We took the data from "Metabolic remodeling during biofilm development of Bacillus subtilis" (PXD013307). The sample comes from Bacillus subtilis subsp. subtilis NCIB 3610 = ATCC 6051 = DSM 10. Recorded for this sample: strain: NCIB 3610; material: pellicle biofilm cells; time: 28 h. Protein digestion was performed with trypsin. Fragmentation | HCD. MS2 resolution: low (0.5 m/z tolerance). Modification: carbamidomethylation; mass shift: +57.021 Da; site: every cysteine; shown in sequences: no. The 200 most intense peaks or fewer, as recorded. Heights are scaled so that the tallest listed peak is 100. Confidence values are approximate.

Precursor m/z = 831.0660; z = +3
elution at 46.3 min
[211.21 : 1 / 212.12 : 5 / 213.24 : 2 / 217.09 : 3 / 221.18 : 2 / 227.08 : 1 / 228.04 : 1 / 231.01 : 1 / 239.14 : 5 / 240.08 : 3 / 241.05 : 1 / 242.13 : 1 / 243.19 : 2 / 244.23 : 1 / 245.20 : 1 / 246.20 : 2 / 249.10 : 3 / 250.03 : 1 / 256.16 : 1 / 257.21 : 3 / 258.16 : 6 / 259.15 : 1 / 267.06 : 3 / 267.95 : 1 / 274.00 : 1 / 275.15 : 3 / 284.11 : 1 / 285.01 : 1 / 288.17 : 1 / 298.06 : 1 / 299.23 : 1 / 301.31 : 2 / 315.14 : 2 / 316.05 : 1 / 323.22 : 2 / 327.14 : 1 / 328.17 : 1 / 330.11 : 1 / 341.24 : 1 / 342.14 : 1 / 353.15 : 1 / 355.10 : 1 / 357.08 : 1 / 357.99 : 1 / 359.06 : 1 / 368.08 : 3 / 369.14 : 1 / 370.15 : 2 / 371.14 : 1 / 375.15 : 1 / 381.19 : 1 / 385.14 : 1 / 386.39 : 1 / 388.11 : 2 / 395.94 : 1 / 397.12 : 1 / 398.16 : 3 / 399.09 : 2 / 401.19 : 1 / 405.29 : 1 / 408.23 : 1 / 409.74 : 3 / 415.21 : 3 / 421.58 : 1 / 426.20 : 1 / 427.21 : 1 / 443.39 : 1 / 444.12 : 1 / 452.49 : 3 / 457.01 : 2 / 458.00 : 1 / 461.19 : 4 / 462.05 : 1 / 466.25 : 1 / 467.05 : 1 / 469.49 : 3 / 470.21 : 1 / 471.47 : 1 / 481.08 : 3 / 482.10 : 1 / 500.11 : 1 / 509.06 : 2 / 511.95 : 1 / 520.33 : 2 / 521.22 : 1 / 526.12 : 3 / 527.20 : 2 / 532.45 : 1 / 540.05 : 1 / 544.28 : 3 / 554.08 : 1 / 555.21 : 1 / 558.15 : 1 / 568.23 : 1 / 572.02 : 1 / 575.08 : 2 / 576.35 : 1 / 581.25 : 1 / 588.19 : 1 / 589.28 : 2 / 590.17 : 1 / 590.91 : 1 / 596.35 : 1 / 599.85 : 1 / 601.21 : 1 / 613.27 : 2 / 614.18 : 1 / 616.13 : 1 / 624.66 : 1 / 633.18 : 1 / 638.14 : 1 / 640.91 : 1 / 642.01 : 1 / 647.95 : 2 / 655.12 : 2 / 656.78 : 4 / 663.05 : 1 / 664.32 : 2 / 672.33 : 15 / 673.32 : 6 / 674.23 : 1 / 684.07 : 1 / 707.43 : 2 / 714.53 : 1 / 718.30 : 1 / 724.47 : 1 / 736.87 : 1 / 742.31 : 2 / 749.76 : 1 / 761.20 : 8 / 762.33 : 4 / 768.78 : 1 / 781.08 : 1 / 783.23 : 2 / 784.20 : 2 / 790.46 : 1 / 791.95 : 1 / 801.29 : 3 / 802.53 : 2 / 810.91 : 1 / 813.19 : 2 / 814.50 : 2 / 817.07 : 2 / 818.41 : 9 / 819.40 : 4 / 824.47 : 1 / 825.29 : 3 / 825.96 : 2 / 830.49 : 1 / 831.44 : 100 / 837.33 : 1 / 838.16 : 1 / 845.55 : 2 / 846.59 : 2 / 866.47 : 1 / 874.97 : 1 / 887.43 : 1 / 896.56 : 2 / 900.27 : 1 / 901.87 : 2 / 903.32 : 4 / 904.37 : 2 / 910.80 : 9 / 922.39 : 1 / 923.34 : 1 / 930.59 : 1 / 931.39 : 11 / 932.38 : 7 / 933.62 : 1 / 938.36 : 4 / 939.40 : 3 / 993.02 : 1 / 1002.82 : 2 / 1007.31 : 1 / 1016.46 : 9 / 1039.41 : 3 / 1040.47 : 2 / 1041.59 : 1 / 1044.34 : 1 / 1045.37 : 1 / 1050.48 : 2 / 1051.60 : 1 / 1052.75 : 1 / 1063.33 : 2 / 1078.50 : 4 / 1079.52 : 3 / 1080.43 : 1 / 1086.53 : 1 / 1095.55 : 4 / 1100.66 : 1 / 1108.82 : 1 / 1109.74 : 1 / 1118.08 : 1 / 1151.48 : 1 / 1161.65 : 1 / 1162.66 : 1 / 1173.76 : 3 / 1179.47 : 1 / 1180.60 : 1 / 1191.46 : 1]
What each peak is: 239.14 b2-NH3, 256.16 b2, 275.15 y2, 385.14 b3, 461.19 y3, 462.05 y3 isotope, 589.28 b5, 656.78 y10^2, 672.33 y5, 673.32 y5 isotope, 707.43 y11^2, 761.20 b7, 762.33 b7 isotope, 801.29 y6, 818.41 b8, 819.40 b8 isotope, 910.80 b16^2, 931.39 b9, 932.38 b9 isotope, 938.36 y7, 1016.46 b18^2, 1039.41 y8, 1040.47 y8 isotope, 1078.50 b10, 1179.47 b11
ID: VREFGGDGLFTSWTHEPNWQK
Chance of being right: 99%
Alternative assignments: nothing close
Modified residues: none | Protein match: Bifunctional cytochrome P450/NADPH--P450 reductase 2 (cypB, O08336) | Species: Bacillus subtilis | Precursor neutral mass: 2490.176 Da | Residues whose order the peaks leave open: V1-R2, F4-G5, G6-D7, S12-W13, P17-N18, Q20-K21